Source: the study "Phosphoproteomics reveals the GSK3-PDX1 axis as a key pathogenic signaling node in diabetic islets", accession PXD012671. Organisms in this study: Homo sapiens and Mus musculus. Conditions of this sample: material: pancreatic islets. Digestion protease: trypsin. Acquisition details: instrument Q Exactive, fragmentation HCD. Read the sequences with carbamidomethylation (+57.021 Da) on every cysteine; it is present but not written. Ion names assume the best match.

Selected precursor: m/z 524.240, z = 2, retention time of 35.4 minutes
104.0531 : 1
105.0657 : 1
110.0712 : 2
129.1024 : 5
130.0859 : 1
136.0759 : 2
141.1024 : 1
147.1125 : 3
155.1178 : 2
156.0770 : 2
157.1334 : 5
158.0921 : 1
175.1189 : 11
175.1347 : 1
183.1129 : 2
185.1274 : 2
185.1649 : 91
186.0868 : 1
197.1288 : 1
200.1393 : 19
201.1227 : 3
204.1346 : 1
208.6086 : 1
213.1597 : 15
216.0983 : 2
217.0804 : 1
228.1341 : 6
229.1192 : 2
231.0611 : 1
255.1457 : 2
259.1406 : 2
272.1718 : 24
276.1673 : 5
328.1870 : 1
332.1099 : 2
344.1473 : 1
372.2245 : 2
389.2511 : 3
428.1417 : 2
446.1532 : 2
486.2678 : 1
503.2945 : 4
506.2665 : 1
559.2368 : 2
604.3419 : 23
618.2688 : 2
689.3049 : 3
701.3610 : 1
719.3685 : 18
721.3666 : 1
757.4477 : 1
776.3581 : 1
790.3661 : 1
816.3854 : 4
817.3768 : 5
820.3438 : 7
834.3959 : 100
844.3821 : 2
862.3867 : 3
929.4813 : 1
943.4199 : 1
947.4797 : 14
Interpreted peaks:
104.0531 imm M
158.0921 y1-NH3
175.1189 y1
200.1393 a2
228.1341 b2
255.1457 y2-NH3
272.1718 y2
618.2688 y5
689.3049 y6
820.3438 y7
Potential peptides:
* NIMAACDPR 0.99
Elemental formula: C41H70N14O14S2
Calculated monoisotopic mass: 1046.4637 Da
Explained intensity: 18%
Organism: Mus musculus
Neutral mass: 1046.465 Da
Residues the ladder does not order: N1-I2, A5-D7
Further peaks fit a co-eluting peptide: VIDDTNITR (2+), giving b2 213.1597, y2 276.1673, b3 328.1870, y3 389.2511, y4 503.2945, y5 604.3419, y6 719.3685, y7 834.3959, y8 947.4797